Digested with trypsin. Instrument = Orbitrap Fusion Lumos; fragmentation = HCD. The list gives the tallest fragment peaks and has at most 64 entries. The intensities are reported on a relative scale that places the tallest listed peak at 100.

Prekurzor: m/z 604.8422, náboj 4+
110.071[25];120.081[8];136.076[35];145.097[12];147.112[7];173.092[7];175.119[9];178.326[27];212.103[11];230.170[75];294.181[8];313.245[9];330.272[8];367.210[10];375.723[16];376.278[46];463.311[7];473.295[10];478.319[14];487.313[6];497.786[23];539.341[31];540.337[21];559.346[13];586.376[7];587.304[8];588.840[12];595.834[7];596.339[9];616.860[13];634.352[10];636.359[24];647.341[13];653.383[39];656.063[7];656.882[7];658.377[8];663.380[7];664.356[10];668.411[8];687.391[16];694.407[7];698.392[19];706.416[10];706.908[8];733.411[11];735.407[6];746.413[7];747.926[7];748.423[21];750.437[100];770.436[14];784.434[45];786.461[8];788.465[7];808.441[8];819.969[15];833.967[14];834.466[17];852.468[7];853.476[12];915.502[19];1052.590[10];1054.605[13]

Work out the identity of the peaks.
376.28  y1
539.34  y2
653.38  y3
750.44  y4
375.72  y4++
668.41  y7++
748.42  y8++
656.06  y10+++
694.41  y11+++
173.09  b2
808.44  b5
784.43  b9++
833.97  b10++
636.36  y3-NH3
733.41  y4-NH3
367.21  y4-NH3++
145.10  a2
212.10  int(PN)
473.30  int(DK[TMT6plex])
487.31  int(K[TMT6plex]E)
586.38  int(DK[TMT6plex]L)
647.34  int(C[Carbamidomethyl]K[TMT6plex]E)
746.41  int(DK[TMT6plex]LC[Carbamidomethyl])
136.08  imm. Y
230.17  whole tag
834.47  b10++ isotope

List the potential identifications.
ATYDK[TMT6plex]LC[Carbamidomethyl]K[TMT6plex]EVPNYK[TMT6plex]
Confidence: very high, 99%
Other contenders: none close

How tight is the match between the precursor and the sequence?
The m/z calculates to 604.8433, so the error is -1.8 ppm.

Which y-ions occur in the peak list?
y1, y2, y3, y4, y7, y8, y10 and y11.